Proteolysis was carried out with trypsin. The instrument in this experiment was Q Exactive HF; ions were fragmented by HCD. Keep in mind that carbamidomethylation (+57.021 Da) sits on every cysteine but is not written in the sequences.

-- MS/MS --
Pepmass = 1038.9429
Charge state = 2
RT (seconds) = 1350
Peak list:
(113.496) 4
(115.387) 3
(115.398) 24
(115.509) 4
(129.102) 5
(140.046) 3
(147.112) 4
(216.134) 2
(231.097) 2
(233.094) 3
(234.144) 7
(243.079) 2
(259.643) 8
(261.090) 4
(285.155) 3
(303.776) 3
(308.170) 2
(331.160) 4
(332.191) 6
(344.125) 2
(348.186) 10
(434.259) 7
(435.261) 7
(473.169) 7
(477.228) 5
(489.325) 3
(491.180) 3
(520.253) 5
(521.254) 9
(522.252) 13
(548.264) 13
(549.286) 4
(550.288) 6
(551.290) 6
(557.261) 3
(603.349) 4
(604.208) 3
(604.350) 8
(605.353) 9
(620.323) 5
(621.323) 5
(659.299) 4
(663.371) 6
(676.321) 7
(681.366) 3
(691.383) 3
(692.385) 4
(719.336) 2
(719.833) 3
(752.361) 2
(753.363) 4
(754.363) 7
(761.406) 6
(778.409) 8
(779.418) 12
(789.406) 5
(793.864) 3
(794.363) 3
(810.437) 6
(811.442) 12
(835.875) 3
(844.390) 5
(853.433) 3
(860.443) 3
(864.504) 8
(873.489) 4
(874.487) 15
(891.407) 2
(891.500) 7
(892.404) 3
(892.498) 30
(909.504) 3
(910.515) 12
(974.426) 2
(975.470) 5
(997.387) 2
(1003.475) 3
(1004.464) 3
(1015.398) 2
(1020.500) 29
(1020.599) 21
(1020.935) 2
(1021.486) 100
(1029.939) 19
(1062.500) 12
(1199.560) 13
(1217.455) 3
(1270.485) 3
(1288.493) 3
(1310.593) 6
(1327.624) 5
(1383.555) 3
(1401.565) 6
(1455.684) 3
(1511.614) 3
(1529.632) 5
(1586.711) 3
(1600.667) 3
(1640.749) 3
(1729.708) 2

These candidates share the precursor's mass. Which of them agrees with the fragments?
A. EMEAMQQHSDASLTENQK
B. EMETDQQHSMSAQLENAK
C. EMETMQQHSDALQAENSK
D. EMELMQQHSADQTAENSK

Pick C, EMETMQQHSDALQAENSK. b and y ions with a match: 4 for A, 10 for B, 26 for C and 12 for D.

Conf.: fairly confident
Fragment matches:
* 1029.939 = precursor-H2O²⁺
* 1199.560 = y11
* 548.264 = y5
* 1062.500 = y10
* 348.186 = y3
* 676.321 = y6
* 473.169 = b4-H2O
* 234.144 = y2
* 1310.593 = y12-NH3
* 1401.565 = b12
* 844.390 = y15²⁺
* 1327.624 = y12
* 789.406 = y7
* 129.102 = y1-H2O
* 1529.632 = b13
* 975.470 = y9
* 477.228 = y4
* 659.299 = y6-NH3
* 147.112 = y1
* 331.160 = y3-NH3
* 261.090 = b2
* 1600.667 = b14
* 835.875 = y15-NH3²⁺
* 1270.485 = b11-H2O
* 1288.493 = b11
* 1511.614 = b13-H2O
* 860.443 = y8
* 604.208 = b5-H2O
* 233.094 = a2
* 491.180 = b4
* 1217.455 = b10
* 719.833 = y13-NH3²⁺
* 1383.555 = b12-H2O
* 794.363 = y14²⁺ iso1
* 1586.711 = y14
* 1455.684 = y13
* 793.864 = y14²⁺
* 216.134 = y2-H2O
* 1729.708 = b15
* 974.426 = y17²⁺
* 719.336 = y13-H2O²⁺
* 1015.398 = b8
* 243.079 = b2-H2O
* 997.387 = b8-H2O